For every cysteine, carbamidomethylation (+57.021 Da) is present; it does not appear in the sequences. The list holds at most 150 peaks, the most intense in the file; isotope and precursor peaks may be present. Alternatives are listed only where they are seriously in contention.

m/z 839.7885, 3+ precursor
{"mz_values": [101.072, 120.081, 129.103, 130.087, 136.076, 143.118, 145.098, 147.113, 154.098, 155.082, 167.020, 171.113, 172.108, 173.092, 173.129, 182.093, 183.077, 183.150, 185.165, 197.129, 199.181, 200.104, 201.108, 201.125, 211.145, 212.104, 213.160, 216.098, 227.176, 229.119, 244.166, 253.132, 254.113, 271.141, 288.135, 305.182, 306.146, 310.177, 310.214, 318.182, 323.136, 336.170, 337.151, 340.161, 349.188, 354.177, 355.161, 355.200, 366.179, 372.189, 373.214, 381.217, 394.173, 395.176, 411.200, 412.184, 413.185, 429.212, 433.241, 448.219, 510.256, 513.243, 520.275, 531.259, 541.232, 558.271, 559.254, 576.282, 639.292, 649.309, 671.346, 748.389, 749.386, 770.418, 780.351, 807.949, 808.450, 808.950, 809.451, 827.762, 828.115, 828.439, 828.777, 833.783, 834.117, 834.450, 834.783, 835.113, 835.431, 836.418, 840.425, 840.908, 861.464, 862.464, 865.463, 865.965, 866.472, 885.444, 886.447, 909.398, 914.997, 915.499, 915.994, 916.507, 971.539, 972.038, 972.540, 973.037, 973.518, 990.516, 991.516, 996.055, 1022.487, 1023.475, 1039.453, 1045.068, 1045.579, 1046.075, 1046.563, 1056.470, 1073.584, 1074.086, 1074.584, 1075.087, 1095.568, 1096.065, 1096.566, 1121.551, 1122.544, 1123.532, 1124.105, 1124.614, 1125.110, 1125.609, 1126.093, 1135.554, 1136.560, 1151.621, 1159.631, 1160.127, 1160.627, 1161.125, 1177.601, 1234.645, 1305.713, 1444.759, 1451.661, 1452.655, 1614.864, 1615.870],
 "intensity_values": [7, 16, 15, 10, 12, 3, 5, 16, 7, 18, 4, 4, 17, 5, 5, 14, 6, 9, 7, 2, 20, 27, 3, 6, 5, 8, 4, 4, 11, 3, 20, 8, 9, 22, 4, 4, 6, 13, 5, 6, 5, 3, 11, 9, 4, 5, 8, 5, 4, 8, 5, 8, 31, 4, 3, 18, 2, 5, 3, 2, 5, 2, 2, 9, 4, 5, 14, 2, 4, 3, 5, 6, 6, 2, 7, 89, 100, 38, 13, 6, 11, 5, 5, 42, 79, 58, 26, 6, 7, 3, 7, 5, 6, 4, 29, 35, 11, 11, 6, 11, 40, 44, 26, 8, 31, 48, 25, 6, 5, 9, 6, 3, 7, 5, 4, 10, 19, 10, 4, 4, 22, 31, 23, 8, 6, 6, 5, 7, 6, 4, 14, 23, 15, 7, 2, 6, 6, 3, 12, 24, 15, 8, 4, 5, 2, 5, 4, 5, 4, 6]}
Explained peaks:
| m/z | ion |
|---|---|
| 147.11 | y1+ +K |
| 310.18 | y2+ +Y |
| 381.22 | y3+ +A |
| 510.26 | y4+ +E |
| 807.95 | y14++ |
| 865.46 | y15++ +D |
| 915.00 | y16++ +V |
| 971.54 | y17++ +I |
| 1045.07 | y18++ +F |
| 1073.58 | y19++ +G |
| 1124.11 | y20++ +T |
| 1159.63 | y21++ +A |
| 200.10 | b2+ +QA |
| 271.14 | b3+ +A |
| 372.19 | b4+ +T |
| 429.21 | b5+ +G |
| 576.28 | b6+ +F |
| 129.10 | y1-H2O+ |
| 130.09 | y1-NH3+ |
| 182.09 | b2-H2O+ |
| 183.08 | b2-NH3+ |
| 253.13 | b3-H2O+ |
| 254.11 | b3-NH3+ |
| 354.18 | b4-H2O+ |
| 355.16 | b4-NH3+ |
| 411.20 | b5-H2O+ |
| 412.18 | b5-NH3+ |
| 558.27 | b6-H2O+ |
| 559.25 | b6-NH3+ |
| 770.42 | b8-H2O+ |
| 885.44 | b9-H2O+ |
| 1177.60 | b22-NH3++ |
| 101.07 | a1+ |
| 172.11 | a2+ |
| 833.78 | prec-H2O+++ |
| 834.12 | prec-NH3+++ |
| 145.10 | int AT-CO |
| 155.08 | int AT-H2O |
| 173.09 | int AT |
| 183.15 | int LP-CO |
| 185.17 | int IV-CO |
| 197.13 | int PV |
| 201.13 | int VE-CO |
| 211.15 | int LP |
| 213.16 | int IV |
| 229.12 | int VE |
| 288.14 | int TGF-H2O |
| 306.15 | int TGF |
| 310.21 | int LPV |
| 318.18 | int GFI |
| 120.08 | F immonium |
| 136.08 | Y immonium |
| 201.11 | b2+ isotope |
| 413.19 | b5-NH3+ isotope |
| 808.45 | y14++ isotope |
| 808.95 | y14++ 2nd isotope |
| 809.45 | y14++ 3rd isotope |
| 834.45 | prec-NH3+++ isotope |
| 834.78 | prec-NH3+++ 2nd isotope |
| 835.11 | prec-NH3+++ 3rd isotope |
| 865.97 | y15++ isotope |
| 866.47 | y15++ 2nd isotope |
| 886.45 | b9-H2O+ isotope |
| 915.50 | y16++ isotope |
| 915.99 | y16++ 2nd isotope |
| 972.04 | y17++ isotope |
| 972.54 | y17++ 2nd isotope |
| 973.04 | y17++ 3rd isotope |
| 1045.58 | y18++ isotope |
| 1046.08 | y18++ 2nd isotope |
| 1074.09 | y19++ isotope |
| 1074.58 | y19++ 2nd isotope |
| 1075.09 | y19++ 3rd isotope |
| 1124.61 | y20++ isotope |
| 1125.11 | y20++ 2nd isotope |
| 1125.61 | y20++ 3rd isotope |
| 1160.13 | y21++ isotope |
| 1160.63 | y21++ 2nd isotope |
| 1161.13 | y21++ 3rd isotope |
Leading candidate: QAATGFIVDPVSNLRLPVEEAYK
Confidence: 0.99
Modified residues: none
Bond coverage: 12 of 22
Species: Homo sapiens
Precursor neutral mass: 2516.344 Da

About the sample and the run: The biological material was derived from Homo sapiens. Sample details: material: colorectal tissue, microdissected cells (FFPE); clinical group: normal mucosa. Ions fragmented via HCD.